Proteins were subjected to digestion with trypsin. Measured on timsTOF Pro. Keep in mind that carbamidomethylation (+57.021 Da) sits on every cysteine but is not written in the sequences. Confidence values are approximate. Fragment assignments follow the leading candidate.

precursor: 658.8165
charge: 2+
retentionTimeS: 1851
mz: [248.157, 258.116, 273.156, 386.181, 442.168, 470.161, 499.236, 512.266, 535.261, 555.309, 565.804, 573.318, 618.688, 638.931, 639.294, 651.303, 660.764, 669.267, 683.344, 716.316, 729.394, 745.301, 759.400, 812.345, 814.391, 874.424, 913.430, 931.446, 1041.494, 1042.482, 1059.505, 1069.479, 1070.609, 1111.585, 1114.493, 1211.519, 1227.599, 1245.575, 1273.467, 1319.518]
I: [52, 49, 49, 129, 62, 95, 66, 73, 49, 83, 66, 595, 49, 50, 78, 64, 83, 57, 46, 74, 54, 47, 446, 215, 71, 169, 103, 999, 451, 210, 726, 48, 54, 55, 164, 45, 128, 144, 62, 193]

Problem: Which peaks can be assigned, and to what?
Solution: y2 (248.157) | b3 (386.181) | y5-H2O (555.309) | y5 (573.318) | y6 (759.400) | y7 (874.424) | y8-H2O (913.430) | y8 (931.446) | y9-H2O (1041.494) | y9-NH3 (1042.482) | y9 (1059.505) | b9 (1069.479) | y10 (1245.575)

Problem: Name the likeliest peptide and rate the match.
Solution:
1. AWQGDWPLDTK (99%)

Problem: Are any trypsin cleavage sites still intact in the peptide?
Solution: No.

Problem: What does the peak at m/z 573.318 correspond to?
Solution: m/z 573.318 corresponds to y5, i.e. the last 5 residues (PLDTK), charge 1+.